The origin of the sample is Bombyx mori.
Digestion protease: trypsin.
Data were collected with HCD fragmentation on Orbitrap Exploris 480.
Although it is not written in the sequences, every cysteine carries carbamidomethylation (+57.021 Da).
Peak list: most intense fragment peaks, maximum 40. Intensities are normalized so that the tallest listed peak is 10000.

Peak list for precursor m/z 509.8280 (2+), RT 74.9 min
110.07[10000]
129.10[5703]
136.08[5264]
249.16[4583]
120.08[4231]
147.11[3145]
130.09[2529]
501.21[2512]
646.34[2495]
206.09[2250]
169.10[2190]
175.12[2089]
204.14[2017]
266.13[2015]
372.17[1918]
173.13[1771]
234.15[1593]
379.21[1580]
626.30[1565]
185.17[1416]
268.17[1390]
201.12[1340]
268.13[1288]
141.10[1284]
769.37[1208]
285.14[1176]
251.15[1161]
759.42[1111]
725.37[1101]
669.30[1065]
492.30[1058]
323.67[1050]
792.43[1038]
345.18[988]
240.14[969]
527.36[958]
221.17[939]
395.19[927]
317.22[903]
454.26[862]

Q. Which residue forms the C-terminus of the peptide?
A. Lysine (K)

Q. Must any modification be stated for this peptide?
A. Nope.

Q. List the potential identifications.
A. GAHIIPLIGK
Estimated probability: 0.99

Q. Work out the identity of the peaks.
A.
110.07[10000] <imm H>
129.10[5703] <y1-H2O+>
136.08[5264] <?>
249.16[4583] <?>
120.08[4231] <?>
147.11[3145] <y1+>
130.09[2529] <y1-NH3+>
501.21[2512] <?>
646.34[2495] <?>
206.09[2250] <?>
169.10[2190] <?>
175.12[2089] <?>
204.14[2017] <y2+>
266.13[2015] <b3+>
372.17[1918] <?>
173.13[1771] <?>
234.15[1593] <?>
379.21[1580] <b4+>
626.30[1565] <?>
185.17[1416] <?>
268.17[1390] <?>
201.12[1340] <?>
268.13[1288] <?>
141.10[1284] <?>
769.37[1208] <?>
285.14[1176] <?>
251.15[1161] <?>
759.42[1111] <?>
725.37[1101] <?>
669.30[1065] <?>
492.30[1058] <?>
323.67[1050] <?>
792.43[1038] <?>
345.18[988] <?>
240.14[969] <?>
527.36[958] <y5+>
221.17[939] <?>
395.19[927] <?>
317.22[903] <y3+>
454.26[862] <?>

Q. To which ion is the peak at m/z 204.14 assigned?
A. Ion: y2+. m/z: 204.14. Corresponds to the last 2 residues (GK), charge 1+.

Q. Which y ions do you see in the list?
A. y1, y2, y3 and y5.

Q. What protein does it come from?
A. Cytochrome P450 (A0A8R1WF28), residues 427 to 436.